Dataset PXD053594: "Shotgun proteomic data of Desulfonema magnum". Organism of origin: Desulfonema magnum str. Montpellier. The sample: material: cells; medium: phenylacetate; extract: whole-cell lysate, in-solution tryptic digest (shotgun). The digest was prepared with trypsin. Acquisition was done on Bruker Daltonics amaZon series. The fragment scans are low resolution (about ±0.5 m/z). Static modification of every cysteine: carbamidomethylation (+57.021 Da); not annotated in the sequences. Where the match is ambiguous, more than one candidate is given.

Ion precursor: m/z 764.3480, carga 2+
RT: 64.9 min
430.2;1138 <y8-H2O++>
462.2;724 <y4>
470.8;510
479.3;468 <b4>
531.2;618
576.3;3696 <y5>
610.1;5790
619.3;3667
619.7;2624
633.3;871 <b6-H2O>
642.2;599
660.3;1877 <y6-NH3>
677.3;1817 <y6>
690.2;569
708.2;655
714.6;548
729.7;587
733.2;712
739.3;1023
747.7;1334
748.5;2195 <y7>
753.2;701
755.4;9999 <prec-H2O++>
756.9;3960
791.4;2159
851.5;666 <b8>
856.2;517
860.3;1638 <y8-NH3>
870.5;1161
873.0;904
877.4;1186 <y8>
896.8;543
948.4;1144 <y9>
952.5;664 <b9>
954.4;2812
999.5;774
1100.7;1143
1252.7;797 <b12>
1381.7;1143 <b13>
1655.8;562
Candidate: MFAETAEATNSVEK
Reliability: 0.99
Elemental formula: C64H102N16O25S
Source protein: Formate dehydrogenase family protein (dnm_011400, A0A975BHH9)
Protein positions: 236-249
Species: Desulfonema magnum
Precursor neutral mass: 1526.681 Da